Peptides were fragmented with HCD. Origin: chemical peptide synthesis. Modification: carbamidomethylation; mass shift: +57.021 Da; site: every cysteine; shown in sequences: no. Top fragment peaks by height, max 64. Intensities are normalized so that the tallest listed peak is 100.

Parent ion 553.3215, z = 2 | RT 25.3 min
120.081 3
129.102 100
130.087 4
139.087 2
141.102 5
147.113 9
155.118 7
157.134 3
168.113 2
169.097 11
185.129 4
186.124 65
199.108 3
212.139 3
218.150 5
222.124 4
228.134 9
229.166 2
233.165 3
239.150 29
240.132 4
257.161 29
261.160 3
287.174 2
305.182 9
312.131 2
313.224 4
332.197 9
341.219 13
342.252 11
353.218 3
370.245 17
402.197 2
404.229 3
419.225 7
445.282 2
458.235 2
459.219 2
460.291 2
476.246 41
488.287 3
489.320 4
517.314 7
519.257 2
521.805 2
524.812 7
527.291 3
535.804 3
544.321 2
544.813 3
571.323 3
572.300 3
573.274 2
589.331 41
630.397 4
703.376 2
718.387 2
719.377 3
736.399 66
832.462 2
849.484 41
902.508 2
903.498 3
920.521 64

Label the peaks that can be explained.
y(1) (147.113); y(2) (218.150); y(3) (305.182); y(4) (419.225); y(5) (476.246); y(6) (589.331); y(7) (736.399); y(8) (849.484); y(9) (920.521); y(10)^2 (524.812); b(2) (186.124); b(3) (257.161); b(4) (370.245); b(5) (517.314); b(6) (630.397); y(1)-H2O (129.102); y(1)-NH3 (130.087); y(3)-H2O (287.174); y(4)-NH3 (402.197); y(5)-H2O (458.235); y(5)-NH3 (459.219); y(6)-H2O (571.323); y(6)-NH3 (572.300); y(7)-H2O (718.387); y(7)-NH3 (719.377); y(8)-NH3 (832.462); y(9)-H2O (902.508); y(9)-NH3 (903.498); b(2)-H2O (168.113); b(2)-NH3 (169.097); b(3)-H2O (239.150); b(3)-NH3 (240.132); b(4)-NH3 (353.218); a(3) (229.166); a(4) (342.252); a(5) (489.320); precursor-H2O^2 (544.321); precursor-NH3^2 (544.813); internal AL-CO (157.134); internal AL (185.129); internal LF-CO (233.165); internal LF (261.160); internal KAL (313.224); internal ALF (332.197); internal ALFL (445.282); internal KALF (460.291); imm F (120.081)

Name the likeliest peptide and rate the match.
GKALFLGNSAK
Confidence: 0.99
Other candidates: -

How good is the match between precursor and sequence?
The deviation from the calculated m/z of 553.3218 is -0.6 ppm.

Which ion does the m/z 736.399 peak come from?
m/z 736.399: y(7), the last 7 residues (FLGNSAK), charge 1+.

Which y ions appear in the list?
y1, y2, y3, y4, y5, y6, y7, y8, y9 and y10.